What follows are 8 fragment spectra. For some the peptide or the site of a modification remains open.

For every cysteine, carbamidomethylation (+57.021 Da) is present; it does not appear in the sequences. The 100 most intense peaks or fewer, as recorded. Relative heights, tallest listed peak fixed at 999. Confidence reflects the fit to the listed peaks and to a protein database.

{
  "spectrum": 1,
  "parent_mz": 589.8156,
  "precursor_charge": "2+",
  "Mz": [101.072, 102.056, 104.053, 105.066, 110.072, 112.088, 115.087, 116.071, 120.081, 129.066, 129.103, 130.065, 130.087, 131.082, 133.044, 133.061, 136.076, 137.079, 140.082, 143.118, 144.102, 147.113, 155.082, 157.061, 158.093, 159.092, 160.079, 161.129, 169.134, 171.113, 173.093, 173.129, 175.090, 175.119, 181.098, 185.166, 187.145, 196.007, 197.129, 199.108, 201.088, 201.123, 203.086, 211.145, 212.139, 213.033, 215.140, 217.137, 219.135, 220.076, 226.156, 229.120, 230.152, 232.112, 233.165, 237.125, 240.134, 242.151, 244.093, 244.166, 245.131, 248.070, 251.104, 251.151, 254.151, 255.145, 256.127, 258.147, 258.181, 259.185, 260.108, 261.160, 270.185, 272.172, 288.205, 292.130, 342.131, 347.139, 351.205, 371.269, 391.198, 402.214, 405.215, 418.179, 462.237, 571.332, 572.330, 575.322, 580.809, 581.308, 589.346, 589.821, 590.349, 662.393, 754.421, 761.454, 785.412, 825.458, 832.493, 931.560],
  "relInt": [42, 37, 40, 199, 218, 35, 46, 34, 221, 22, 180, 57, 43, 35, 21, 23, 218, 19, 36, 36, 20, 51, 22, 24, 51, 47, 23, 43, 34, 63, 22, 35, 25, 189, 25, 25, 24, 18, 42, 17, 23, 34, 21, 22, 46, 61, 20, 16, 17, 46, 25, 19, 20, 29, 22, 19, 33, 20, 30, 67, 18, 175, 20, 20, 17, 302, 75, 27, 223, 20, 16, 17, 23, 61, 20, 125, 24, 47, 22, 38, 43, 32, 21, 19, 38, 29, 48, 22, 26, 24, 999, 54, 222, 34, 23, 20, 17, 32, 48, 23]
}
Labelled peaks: no ion series assigned
Proposed sequence: no peptide assigned
Precursor neutral mass: 1177.617 Da

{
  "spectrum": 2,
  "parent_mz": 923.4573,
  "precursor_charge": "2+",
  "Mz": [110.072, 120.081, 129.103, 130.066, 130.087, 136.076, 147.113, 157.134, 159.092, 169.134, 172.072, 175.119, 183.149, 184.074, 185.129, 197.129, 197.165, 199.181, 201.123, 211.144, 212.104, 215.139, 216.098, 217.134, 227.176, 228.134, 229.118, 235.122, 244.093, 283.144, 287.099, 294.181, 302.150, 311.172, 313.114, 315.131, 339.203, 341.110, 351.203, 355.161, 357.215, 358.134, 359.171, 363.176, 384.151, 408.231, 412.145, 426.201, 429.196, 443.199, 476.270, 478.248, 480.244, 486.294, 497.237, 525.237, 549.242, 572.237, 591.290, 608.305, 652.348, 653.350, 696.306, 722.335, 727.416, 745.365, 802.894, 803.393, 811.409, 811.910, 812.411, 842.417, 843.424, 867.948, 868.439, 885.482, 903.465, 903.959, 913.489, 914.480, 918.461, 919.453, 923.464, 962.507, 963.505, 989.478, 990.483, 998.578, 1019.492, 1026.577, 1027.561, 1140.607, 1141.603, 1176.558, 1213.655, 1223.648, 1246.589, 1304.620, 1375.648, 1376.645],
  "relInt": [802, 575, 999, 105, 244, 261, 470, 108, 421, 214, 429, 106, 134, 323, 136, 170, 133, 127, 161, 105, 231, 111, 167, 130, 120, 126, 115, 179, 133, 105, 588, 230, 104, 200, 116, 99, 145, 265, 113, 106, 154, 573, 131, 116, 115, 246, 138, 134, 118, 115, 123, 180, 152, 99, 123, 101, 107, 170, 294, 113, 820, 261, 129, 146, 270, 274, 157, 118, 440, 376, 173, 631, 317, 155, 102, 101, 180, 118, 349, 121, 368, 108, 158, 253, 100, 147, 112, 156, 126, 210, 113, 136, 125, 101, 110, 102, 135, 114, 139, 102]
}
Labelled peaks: no ion series assigned
Proposed sequence: not identified
Precursor neutral mass: 1844.900 Da

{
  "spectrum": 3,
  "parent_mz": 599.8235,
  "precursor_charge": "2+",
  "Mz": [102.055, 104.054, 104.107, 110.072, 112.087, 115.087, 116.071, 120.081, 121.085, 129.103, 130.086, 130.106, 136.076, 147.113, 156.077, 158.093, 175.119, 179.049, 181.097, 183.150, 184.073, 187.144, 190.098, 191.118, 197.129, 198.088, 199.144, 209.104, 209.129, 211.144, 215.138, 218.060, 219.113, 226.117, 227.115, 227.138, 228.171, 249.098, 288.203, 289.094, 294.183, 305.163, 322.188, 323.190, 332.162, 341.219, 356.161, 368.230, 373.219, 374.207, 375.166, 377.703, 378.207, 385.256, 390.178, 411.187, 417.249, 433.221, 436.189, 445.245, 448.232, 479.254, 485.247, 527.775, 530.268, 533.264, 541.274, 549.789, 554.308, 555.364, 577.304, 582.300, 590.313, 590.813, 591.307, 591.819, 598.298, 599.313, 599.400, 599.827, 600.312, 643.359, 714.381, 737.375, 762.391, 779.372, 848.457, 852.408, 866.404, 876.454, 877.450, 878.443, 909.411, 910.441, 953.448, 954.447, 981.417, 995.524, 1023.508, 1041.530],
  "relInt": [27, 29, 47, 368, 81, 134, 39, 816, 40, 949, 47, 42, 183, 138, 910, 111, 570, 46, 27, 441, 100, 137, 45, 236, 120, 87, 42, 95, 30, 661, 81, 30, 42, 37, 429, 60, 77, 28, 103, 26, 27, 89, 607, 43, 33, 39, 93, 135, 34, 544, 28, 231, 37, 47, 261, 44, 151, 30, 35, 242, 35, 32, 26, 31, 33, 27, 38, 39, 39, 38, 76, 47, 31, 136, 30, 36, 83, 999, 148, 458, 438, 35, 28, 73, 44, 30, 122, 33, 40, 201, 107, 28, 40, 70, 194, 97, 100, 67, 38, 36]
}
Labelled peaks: no ion series assigned
Proposed sequence: unidentified
Precursor neutral mass: 1197.632 Da

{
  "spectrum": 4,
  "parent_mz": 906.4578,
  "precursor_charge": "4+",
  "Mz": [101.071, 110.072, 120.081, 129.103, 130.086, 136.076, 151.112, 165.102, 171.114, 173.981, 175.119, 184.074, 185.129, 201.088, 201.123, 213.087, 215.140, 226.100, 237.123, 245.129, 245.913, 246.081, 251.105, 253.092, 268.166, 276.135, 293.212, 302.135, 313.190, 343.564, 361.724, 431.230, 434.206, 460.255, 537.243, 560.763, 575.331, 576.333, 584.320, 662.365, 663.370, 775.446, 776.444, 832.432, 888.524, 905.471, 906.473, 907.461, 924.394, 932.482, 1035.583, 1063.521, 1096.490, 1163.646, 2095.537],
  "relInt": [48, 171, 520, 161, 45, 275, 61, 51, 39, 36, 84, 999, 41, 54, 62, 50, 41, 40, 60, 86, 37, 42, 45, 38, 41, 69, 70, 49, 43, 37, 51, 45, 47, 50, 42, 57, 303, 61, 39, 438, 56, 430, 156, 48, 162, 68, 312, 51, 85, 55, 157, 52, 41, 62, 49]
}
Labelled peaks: no ion series assigned
Proposed sequence: none found
Precursor neutral mass: 3621.802 Da

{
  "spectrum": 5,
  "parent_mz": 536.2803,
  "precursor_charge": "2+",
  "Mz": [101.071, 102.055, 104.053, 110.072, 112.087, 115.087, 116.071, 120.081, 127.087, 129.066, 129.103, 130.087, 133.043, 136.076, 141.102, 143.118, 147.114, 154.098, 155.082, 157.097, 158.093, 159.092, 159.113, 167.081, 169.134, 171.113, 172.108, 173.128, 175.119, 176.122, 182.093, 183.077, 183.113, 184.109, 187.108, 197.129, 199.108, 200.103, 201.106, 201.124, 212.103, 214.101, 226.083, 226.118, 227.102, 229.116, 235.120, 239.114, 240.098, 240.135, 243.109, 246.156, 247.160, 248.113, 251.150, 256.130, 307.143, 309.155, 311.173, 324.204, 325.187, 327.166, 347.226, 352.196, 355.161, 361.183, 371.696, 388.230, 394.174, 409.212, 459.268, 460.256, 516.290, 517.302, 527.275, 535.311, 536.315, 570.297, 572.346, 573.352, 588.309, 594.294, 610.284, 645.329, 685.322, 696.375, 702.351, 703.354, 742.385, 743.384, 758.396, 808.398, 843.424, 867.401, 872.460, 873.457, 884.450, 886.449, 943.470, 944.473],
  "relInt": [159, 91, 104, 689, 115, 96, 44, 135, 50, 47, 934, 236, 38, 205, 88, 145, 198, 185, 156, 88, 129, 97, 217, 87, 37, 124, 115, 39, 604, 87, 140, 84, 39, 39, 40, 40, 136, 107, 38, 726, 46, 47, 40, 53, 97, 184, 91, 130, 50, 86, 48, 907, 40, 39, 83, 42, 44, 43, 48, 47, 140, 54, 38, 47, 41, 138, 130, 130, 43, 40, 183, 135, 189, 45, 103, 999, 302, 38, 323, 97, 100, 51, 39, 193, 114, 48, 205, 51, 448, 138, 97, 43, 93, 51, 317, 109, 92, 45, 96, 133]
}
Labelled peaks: 175.12 is y1; 246.16 is y2; 361.18 is y3; 460.26 is y4; 588.31 is y5; 702.35 is y6; 872.46 is y8; 200.10 is b2; 158.09 is y1-NH3; 570.30 is y5-H2O; 685.32 is y6-NH3; 182.09 is b2-H2O; 183.08 is b2-NH3; 239.11 is b3-H2O; 240.10 is b3-NH3; 352.20 is b4-H2O; 594.29 is b6-H2O; 808.40 is b8-H2O; 101.07 is a1; 172.11 is a2; 527.28 is parent-H2O++; 112.09 is immonium R-NH3; 176.12 is y1 iso1; 201.11 is b2 iso1; 247.16 is y2 iso1; 703.35 is y6 iso1; 873.46 is y8 iso1
Proposed sequence: QAGLNQVDAR
Confidence: almost certain
Also possible: none
Mass error: -0.8 ppm | Bond coverage: 7 of 9 | Protein match: General negative regulator of transcription subunit 1 (NCU04766, Q7S687) | Precursor neutral mass: 1070.546 Da | Order taken from the database: Q1-A2, G3-L4

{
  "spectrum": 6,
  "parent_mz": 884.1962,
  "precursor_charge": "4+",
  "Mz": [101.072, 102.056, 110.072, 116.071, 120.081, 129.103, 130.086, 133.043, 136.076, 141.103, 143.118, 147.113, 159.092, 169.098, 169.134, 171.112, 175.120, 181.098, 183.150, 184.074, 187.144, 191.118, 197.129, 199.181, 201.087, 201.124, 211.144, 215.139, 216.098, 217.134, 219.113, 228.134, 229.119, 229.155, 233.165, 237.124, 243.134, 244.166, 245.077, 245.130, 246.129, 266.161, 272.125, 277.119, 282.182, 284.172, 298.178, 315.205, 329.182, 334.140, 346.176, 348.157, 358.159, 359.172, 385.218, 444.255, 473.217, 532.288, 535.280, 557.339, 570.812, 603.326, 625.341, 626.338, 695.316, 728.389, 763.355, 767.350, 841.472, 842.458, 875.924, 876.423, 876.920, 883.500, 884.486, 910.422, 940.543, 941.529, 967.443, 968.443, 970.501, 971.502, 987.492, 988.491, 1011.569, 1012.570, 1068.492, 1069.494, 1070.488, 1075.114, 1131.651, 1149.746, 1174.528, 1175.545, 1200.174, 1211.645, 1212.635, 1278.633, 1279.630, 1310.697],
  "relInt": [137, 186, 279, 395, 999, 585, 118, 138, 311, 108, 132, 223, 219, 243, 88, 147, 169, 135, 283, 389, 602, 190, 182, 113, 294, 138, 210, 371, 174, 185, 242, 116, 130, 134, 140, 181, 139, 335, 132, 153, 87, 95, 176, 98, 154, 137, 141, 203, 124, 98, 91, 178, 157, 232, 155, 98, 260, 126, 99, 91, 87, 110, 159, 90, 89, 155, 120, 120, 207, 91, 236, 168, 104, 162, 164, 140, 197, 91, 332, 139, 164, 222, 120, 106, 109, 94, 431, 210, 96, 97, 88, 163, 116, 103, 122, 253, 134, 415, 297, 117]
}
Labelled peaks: no ion series assigned
Proposed sequence: no confident match
Precursor neutral mass: 3532.756 Da

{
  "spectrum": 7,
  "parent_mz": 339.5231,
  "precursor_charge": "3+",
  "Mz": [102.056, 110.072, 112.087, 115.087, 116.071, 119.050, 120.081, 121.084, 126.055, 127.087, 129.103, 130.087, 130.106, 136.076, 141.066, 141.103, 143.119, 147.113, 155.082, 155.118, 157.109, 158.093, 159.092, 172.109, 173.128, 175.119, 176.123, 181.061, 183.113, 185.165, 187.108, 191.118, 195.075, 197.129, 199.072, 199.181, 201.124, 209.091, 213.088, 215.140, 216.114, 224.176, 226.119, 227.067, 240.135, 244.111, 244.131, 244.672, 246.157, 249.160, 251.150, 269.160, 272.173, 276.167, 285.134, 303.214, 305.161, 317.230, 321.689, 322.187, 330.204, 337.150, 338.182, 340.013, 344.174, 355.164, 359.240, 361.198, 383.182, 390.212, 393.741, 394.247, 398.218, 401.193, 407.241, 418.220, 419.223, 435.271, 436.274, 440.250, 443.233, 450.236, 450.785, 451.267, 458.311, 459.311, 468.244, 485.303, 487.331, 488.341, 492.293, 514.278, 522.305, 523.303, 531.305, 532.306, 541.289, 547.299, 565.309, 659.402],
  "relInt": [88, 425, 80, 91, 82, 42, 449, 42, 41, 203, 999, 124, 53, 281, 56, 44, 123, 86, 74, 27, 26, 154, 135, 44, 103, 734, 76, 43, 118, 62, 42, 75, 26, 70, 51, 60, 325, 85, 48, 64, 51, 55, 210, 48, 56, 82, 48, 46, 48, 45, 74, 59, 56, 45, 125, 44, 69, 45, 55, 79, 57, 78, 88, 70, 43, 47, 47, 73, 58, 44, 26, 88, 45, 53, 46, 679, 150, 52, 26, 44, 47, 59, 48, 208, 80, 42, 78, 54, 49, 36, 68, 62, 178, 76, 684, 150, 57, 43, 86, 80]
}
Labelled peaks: 175.12 is y1; 361.20 is y2; 418.22 is y3; 531.31 is y4; 659.40 is y5; 330.20 is y5++; 157.11 is y1-H2O; 158.09 is y1-NH3; 344.17 is y2-NH3; 401.19 is y3-NH3; 514.28 is y4-NH3; 321.69 is y5-NH3++; 443.23 is y7-H2O++; 468.24 is b4-H2O; 215.14 is a2; 102.06 is immonium E; 112.09 is immonium R-NH3; 159.09 is immonium W; 176.12 is y1 iso1; 419.22 is y3 iso1; 532.31 is y4 iso1
Proposed sequence: IEDKLGWR
Confidence: highly likely
Also possible: none
Mass error: +2.3 ppm | Bond coverage: 5 of 7 | Protein match: Branched-chain-amino-acid aminotransferase (NCU00792, Q7SFT9) | Precursor neutral mass: 1015.547 Da | Order taken from the database: I1-D3

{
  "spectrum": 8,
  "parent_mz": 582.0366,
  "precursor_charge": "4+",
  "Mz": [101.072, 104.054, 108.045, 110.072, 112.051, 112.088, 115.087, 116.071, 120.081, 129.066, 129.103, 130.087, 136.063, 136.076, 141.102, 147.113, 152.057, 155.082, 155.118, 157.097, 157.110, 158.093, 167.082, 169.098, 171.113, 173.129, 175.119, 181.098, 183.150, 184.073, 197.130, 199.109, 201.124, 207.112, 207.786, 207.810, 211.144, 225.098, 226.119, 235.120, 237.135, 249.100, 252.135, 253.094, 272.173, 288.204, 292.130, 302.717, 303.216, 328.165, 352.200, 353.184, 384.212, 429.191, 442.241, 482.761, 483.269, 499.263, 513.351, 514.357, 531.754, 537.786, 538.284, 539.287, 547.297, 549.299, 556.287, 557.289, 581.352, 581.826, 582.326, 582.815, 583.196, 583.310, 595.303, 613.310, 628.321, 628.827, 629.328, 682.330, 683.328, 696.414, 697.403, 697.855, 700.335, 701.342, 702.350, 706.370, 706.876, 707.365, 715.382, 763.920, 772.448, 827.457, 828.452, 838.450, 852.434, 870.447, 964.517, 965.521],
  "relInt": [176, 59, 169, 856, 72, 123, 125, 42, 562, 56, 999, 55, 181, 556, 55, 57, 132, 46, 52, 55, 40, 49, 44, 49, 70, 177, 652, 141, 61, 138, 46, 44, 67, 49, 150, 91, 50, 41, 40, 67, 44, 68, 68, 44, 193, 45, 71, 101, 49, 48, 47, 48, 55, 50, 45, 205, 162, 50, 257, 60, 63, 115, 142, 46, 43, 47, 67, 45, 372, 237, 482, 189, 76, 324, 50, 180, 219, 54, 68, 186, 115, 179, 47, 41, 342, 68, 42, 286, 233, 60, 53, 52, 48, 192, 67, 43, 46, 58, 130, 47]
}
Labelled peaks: no ion series assigned
Proposed sequence: not identified
Precursor neutral mass: 2324.117 Da

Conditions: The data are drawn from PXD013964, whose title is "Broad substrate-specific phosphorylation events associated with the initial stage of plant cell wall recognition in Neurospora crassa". Sample: Neurospora crassa. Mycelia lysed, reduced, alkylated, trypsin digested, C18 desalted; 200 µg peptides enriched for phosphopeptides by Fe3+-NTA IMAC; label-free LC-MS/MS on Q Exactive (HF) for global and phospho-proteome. The protease here was trypsin.